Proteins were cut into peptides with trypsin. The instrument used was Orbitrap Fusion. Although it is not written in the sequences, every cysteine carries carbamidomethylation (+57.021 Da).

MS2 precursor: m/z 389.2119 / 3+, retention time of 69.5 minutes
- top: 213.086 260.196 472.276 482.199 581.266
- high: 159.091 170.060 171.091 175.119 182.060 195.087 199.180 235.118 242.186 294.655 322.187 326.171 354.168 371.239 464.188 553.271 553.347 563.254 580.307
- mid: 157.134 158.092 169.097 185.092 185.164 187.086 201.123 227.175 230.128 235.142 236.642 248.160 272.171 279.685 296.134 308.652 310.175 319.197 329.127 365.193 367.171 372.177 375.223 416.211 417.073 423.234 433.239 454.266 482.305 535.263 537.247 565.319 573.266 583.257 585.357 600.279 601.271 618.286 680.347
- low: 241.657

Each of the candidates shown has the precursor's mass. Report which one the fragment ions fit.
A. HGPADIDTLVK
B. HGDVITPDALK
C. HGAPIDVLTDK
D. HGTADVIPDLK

Option D: HGTADVIPDLK. Ion types: b and y; matched: 1 for A, 2 for B, 1 for C and 10 for D.

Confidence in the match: 0.99
Peak assignments: 260.196: y2, 375.223: y3, 472.276: y4, 236.642: y4²⁺, 585.357: y5, 195.087: b2, 296.134: b3, 367.171: b4, 482.199: b5, 581.266: b6, 242.186: y2-H2O, 454.266: y4-H2O, 464.188: b5-H2O, 563.254: b6-H2O, 553.271: a6, 185.092: PD-CO internal, 213.086: PD internal, 326.171: IPD internal